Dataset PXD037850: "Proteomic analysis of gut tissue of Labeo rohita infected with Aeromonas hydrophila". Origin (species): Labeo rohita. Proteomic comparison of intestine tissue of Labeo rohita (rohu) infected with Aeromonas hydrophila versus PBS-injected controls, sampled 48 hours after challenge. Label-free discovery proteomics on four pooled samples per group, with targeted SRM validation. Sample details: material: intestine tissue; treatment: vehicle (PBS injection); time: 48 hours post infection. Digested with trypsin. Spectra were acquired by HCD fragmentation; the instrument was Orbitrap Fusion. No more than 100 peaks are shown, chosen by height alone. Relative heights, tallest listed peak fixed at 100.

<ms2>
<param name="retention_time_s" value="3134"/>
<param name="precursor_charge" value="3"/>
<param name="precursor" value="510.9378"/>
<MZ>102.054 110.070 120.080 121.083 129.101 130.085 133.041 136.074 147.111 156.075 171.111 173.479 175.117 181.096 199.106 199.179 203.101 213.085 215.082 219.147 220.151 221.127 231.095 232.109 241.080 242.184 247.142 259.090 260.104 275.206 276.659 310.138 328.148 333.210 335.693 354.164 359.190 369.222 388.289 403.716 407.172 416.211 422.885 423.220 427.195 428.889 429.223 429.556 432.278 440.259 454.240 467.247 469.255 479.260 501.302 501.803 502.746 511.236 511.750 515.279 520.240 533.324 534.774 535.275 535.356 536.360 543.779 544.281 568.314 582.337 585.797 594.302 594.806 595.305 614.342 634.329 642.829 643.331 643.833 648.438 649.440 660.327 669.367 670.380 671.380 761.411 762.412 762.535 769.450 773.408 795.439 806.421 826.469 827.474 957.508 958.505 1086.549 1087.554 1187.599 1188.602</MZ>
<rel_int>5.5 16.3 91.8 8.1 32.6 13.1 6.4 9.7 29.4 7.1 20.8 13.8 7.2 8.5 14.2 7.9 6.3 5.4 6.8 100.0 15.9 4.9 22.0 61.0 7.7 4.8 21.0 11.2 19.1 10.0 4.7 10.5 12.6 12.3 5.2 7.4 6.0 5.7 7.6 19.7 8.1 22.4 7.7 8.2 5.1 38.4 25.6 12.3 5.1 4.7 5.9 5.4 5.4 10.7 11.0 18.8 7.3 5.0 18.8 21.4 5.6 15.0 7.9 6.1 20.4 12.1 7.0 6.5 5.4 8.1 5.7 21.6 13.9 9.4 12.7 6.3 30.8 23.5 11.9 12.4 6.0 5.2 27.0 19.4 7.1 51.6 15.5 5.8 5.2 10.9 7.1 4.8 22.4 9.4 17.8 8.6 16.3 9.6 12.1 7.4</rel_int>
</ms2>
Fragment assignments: 102.054: E immonium; 110.070: H immonium; 120.080: F immonium; 121.083: F immonium isotope; 129.101: y1-18; 130.085: y1-17; 147.111: y1; 219.147: a2; 220.151: a2 isotope; 247.142: b2; 310.138: int PTE-18; 328.148: int PTE; 333.210: y3; 335.693: y6(2+); 428.889: y12(3+); 429.223: y12(3+) isotope; 429.556: y12(3+) 2nd isotope; 432.278: y4; 479.260: y9(2+); 533.324: y5; 534.774: y10-18(2+); 535.275: y10-18(2+) isotope; 543.779: y10(2+); 544.281: y10(2+) isotope; 594.302: y11(2+); 594.806: y11(2+) isotope; 595.305: y11(2+) 2nd isotope; 642.829: y12(2+); 643.331: y12(2+) isotope; 643.833: y12(2+) 2nd isotope; 670.380: y6; 671.380: y6 isotope; 769.450: y7; 826.469: y8; 827.474: y8 isotope; 957.508: y9; 958.505: y9 isotope; 1086.549: y10; 1087.554: y10 isotope; 1187.599: y11; 1188.602: y11 isotope
Peptide: FVPTEMGVHTVSVK
P(correct): 99%
Molecular formula: C69H111N17O20S
Mass error: +0.2 ppm
Cleavages seen: 11 of 13
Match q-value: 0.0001
Likely interfering peptide: LLNIQAPPR (2+), giving 175.117: y1; 369.222: y3; 440.259: y4; 568.314: y5; 795.439: y7